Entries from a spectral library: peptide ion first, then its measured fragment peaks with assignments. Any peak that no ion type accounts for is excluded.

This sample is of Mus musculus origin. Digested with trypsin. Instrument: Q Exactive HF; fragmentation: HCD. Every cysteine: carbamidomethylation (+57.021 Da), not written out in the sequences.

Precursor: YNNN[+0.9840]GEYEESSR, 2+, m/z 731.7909
136.08	100	Y immonium
175.12	7	y1+
189.09	6	int(ES-CO)
217.08	15	int(ES)
229.09	6	int(NN)
230.08	4	int(NN[+0.9840])
250.12	7	a2+
261.09	18	b2-NH3+
262.15	8	y2+
278.11	43	b2+
346.12	9	int(EES)
349.18	19	y3+
375.13	7	b3-NH3+
392.16	4	b3+
478.23	24	y4+
593.24	4	y10++
607.27	27	y5+
770.33	46	y6+
881.37	3	y7-H2O+
899.37	14	y7+
938.39	3	y8-H2O+
956.40	50	y8+
1053.41	4	y9-H2O+
1054.40	3	y9-NH3+
1071.42	33	y9+
1168.44	10	y10-NH3+
1185.47	34	y10+
1282.48	4	y11-NH3+
1299.51	5	y11+
ID confidence: 99%

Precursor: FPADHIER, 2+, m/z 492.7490
110.07	12	H immonium
120.08	43	F immonium
141.10	8	int(PA-CO)
169.10	7	int(PA)
175.12	17	y1+
215.14	5	int(IE-CO)
217.13	15	a2+
243.13	4	int(IE)
245.13	9	b2+
251.15	3	int(HI)
277.66	4	y4++
284.12	7	int(PAD)
304.16	4	y2+
335.17	4	y5++
370.69	9	y6++
410.21	6	y7-H2O++
417.25	9	y3+
419.21	100	y7++
421.18	3	int(PADH)
431.19	3	b4+
483.74	3	precursor-H2O++
537.28	3	y4-NH3+
554.30	32	y4+
669.33	24	y5+
740.37	41	y6+
837.42	17	y7+
ID confidence: 99%